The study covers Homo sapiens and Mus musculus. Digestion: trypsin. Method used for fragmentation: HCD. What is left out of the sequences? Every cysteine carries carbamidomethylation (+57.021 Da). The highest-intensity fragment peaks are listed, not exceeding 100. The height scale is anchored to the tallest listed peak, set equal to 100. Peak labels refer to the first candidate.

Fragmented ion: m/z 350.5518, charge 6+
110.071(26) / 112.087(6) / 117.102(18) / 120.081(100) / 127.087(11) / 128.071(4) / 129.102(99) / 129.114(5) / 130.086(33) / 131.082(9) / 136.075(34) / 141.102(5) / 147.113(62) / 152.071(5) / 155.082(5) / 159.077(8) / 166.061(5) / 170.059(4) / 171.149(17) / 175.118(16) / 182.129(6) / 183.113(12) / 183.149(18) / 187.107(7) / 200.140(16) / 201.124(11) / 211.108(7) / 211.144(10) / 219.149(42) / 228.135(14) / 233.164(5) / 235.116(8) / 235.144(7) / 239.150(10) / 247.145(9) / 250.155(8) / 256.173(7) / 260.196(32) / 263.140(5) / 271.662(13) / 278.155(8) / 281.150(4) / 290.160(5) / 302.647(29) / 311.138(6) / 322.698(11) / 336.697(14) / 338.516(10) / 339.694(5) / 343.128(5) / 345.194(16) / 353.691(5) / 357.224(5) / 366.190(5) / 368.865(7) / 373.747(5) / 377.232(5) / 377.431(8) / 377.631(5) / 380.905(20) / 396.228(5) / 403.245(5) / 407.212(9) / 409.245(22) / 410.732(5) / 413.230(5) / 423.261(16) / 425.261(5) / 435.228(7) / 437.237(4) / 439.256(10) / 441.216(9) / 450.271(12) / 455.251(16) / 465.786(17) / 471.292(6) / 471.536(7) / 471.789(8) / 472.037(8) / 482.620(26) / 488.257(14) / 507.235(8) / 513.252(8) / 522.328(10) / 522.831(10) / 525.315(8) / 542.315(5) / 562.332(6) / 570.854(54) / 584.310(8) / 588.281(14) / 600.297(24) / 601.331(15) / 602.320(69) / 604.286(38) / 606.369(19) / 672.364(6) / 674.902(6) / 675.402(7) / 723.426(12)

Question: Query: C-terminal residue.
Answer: R, arginine.

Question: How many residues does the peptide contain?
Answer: It has 18 residues.

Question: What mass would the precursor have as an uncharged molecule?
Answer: 2097.267 Da, obtained as 6 × (m/z − 1.00728).

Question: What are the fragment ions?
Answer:
mz,ion
110.071,imm H
112.087,imm R-NH3
120.081,imm F
129.114,imm R
171.149,a2
175.118,y1
271.662,y4++
345.194,y5++
380.905,y9+++
409.245,y6++
450.271,y11+++
465.786,y7++
482.620,y12+++
522.328,y8++
522.831,y8++ iso1
525.315,y13+++
542.315,y4
562.332,y9-NH3++
570.854,y9++
606.369,y10++
672.364,y5-NH3
674.902,y11++
675.402,y11++ iso1
723.426,y12++

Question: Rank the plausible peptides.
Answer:
- VVQVVKPHAPLIKFPNRR (99%)

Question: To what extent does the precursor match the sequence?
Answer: Using the theoretical m/z of 350.5521, one obtains an error of -0.8 ppm.

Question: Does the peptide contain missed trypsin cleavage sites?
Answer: Missed cleavage count: 2; located after K13 and R17.

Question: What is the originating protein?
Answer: Alpha-ketoglutarate dehydrogenase component 4 (Kgd4, Q9CQX8, Mus musculus), residues 11 to 28 (other genes whose proteins hold it: 1).

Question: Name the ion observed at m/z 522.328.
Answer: m/z 522.328 is assigned as y8++, that is, the last 8 residues (LIKFPNRR), charge 2+.